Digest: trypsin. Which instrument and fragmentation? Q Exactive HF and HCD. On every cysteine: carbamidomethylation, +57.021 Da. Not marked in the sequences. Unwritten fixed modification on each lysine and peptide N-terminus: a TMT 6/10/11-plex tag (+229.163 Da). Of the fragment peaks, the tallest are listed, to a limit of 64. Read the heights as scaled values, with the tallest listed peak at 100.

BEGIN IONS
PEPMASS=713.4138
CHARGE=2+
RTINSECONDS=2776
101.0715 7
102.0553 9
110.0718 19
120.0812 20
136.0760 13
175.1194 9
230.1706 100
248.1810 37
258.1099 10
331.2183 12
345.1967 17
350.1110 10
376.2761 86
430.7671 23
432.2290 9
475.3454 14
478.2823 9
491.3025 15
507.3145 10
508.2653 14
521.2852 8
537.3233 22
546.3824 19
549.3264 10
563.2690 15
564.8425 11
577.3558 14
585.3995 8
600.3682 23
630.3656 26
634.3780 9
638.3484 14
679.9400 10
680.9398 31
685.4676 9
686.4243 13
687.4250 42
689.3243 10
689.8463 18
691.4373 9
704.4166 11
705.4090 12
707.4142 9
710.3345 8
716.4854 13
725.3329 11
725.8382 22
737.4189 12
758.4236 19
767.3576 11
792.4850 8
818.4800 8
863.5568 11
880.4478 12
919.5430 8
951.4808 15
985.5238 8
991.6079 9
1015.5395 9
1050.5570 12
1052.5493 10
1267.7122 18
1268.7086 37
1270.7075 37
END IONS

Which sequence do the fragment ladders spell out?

The precursor m/z of 713.4138 at charge 2+ translates to a neutral mass of 1424.813 Da.

The y series is read from the C-terminus and starts from water plus a proton (19.018):
y1 376.2761: +357.2583 = K(+229.16)
y2 475.3454: +99.0693 = V
y3 546.3824: +71.0370 = A
y5 716.4854: +170.1030 = a gap (could be A + V, or G + L/I, in either order)
y6 863.5568: +147.0714 = F
Remaining mass between the last y ion and MH+: 562.26 = a gap (could be M(+15.99) + W, after taking off the terminal +229.16, in either order)

The b ladder begins at 1.007 (a proton) and is read from the N-terminus:
b1 345.1967: +344.1894 = D with the terminal +229.16
b2 432.2290: +87.0323 = S
b3 563.2690: +131.0400 = M
b4 710.3345: +147.0655 = F
b5 767.3576: +57.0231 = G
b6 880.4478: +113.0902 = L/I
b7 951.4808: +71.0330 = A
b8 1050.5570: +99.0762 = V
From the final b ion to the whole peptide (MH+ minus water): 357.25 = K(+229.16)

With a calculated mass of 1424.810 Da, DSMFGIAVK is the matched peptide. Caveat: nothing in these steps tells L from I.

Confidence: confident, 99%
Peak identities:
376.28 → y1
475.35 → y2
546.38 → y3
716.49 → y5
863.56 → y6
345.20 → b1
432.23 → b2
563.27 → b3
710.33 → b4
767.36 → b5
880.45 → b6
951.48 → b7
1050.56 → b8
704.42 → prec-H2O(2+)
120.08 → Imm-F
230.17 → tag ion